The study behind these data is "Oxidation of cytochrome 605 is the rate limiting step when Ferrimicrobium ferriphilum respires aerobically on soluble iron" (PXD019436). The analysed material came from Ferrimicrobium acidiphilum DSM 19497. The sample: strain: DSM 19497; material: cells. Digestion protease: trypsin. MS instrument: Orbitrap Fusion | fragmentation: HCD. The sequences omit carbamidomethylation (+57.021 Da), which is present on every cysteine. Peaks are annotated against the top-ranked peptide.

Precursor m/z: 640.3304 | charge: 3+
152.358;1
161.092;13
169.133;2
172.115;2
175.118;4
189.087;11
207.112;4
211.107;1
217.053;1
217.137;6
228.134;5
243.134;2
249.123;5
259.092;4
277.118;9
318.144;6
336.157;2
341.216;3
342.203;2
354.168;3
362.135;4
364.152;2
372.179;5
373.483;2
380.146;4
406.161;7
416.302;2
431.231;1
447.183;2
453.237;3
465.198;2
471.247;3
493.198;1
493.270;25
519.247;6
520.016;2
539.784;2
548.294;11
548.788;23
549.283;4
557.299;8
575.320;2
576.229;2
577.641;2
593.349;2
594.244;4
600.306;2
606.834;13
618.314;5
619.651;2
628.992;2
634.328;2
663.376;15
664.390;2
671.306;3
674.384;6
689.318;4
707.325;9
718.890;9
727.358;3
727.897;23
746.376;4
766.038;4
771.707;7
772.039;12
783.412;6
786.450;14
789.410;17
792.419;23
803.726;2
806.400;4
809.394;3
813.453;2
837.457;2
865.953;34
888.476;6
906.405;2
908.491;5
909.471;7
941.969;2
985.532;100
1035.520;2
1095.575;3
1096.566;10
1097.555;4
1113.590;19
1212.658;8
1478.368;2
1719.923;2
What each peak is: 175.118 y_1+, 416.302 y_3+, 674.384 y_5+, 789.410 y_6+, 888.476 y_7+, 985.532 y_8+, 493.270 y_8++, 1113.590 y_9+, 557.299 y_9++, 1212.658 y_10+, 606.834 y_10++, 663.376 y_11++, 727.897 y_12++, 792.419 y_13++, 865.953 y_14++, 577.641 y_14+++, 909.471 y_15++, 189.087 b_2+, 336.157 b_3+, 465.198 b_4+, 594.244 b_5+, 707.325 b_6+, 806.400 b_7+, 1095.575 y_9-H2O+, 1096.566 y_9-NH3+, 548.294 y_9-H2O++, 548.788 y_9-NH3++, 718.890 y_12-H2O++, 783.412 y_13-H2O++, 318.144 b_3-H2O+, 576.229 b_5-H2O+, 689.318 b_6-H2O+, 161.092 a_2+, 634.328 p-H2O+++, 228.134 int VQ, 243.134 int Q[Deamidated]L, 249.123 int FE-CO, 259.092 int EQ[Deamidated], 277.118 int FE, 341.216 int LVQ, 342.203 int Q[Deamidated]LV, 354.168 int EQ[Deamidated]L-H2O, 364.152 int SFE, 372.179 int EQ[Deamidated]L, 406.161 int FEQ[Deamidated], 471.247 int EQ[Deamidated]LV, 519.247 int FEQ[Deamidated]L
Top candidate: TSFEQ[Deamidated]LVQPVDEELKR
Posterior probability: 99%
Not ruled out: -
Modified residues: deamidation on Q5
Theoretical neutral mass: 1917.9684 Da
Mass error: +0.5 ppm
Matched intensity: 79%
Cleavages seen: 13 of 15
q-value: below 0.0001
Protein match: DNA recombination protein RmuC (rmuC, A0A0D8FXR2)
Protein positions: 113-128
Precursor neutral mass: 1917.969 Da
Order not shown by the fragments: L14-K15